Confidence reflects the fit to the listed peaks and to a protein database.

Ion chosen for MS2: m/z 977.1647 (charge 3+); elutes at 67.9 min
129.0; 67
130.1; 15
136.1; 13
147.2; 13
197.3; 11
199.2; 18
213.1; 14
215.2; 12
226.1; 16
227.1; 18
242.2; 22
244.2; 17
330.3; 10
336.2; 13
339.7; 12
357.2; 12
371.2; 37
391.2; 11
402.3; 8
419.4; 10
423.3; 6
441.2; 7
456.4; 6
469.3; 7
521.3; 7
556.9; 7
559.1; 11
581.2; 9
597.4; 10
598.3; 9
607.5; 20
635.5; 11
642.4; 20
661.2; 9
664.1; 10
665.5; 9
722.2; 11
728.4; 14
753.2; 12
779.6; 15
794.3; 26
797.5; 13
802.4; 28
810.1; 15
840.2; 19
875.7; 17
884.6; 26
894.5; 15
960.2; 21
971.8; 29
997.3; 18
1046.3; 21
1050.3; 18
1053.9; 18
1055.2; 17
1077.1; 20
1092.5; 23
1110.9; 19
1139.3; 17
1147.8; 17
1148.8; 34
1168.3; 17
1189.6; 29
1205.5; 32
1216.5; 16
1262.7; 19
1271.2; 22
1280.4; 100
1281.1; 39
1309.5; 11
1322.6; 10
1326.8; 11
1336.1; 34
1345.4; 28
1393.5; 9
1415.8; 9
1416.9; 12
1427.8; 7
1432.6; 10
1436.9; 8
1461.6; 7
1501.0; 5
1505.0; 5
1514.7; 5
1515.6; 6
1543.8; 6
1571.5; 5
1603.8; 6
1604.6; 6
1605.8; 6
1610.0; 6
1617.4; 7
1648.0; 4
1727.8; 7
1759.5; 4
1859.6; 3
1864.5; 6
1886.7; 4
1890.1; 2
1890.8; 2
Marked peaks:
m/z 147.2: y(1) +K
m/z 521.3: y(4) +NFI
m/z 1415.8: y(13)
m/z 1603.8: y(15) +TS
m/z 802.4: y(15)++
m/z 1046.3: y(20)++
m/z 1110.9: y(21)++ +E
m/z 1280.4: y(24)++ +PEL
m/z 242.2: b(2) +KI
m/z 371.2: b(3) +E
m/z 597.4: b(5) +PE
m/z 556.9: b(10)++
m/z 607.5: b(11)++ +T
m/z 664.1: b(12)++ +I
m/z 1427.8: b(13) +T
m/z 1514.7: b(14) +S
m/z 1092.5: b(21)++
m/z 1148.8: b(22)++ +L
m/z 1205.5: b(23)++ +I
m/z 1336.1: b(25)++ +NF
m/z 129.0: y(1)-H2O
m/z 1271.2: y(24)-H2O++
m/z 1326.8: b(12) or b(25)-H2O++
m/z 1604.6: y(15) iso1
Assignment: KIEPELESDATITSHDGSTNGLINFIK
Probability correct: 99%
Elemental formula: C127H205N33O46
Theoretical neutral mass: 2928.4716 Da
Intensity explained: 36%
Protein: Glucose-6-phosphate isomerase (gpi.S, Q6GP33)
Protein's organism: Xenopus laevis
Residues whose order the peaks leave open: K1-I2, P4-E5, S8-A10, H15-G21, N24-F25

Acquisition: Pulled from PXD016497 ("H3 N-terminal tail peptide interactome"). Sample from Xenopus laevis. Experimental condition: material: egg extract; extract: biotinylated H3.3 N-terminal tail peptide pull-down, streptavidin beads. The peptides come from proteins digested with trypsin. Measured on Orbitrap Fusion (HCD). Fragment masses are of low resolution, good to about 0.5 m/z.